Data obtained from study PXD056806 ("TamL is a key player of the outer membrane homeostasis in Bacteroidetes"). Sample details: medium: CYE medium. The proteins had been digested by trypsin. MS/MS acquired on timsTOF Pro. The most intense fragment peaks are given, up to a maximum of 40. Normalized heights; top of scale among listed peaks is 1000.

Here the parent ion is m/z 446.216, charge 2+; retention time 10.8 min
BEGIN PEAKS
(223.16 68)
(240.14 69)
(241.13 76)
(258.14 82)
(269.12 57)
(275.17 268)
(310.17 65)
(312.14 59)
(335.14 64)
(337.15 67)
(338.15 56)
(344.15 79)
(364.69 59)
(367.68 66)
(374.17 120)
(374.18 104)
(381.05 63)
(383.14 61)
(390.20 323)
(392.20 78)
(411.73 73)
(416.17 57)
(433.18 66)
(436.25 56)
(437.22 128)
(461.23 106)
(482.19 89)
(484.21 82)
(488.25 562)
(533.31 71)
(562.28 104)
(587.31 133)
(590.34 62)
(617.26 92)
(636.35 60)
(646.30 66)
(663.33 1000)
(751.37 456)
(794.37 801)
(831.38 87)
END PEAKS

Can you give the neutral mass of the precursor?
With 1.00728 as the proton mass, (m/z − 1.00728) × 2 = 890.417 Da.

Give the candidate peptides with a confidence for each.
#1 PMTTADQK, probability 99%

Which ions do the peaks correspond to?
258.14 is y2-NH3, 275.17 is y2, 312.14 is b3-H2O, 390.20 is y3, 437.22 is precursor-H2O++, 461.23 is y4, 562.28 is y5, 617.26 is b6, 646.30 is y6-NH3, 663.33 is y6, 794.37 is y7

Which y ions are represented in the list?
y2, y3, y4, y5, y6 and y7.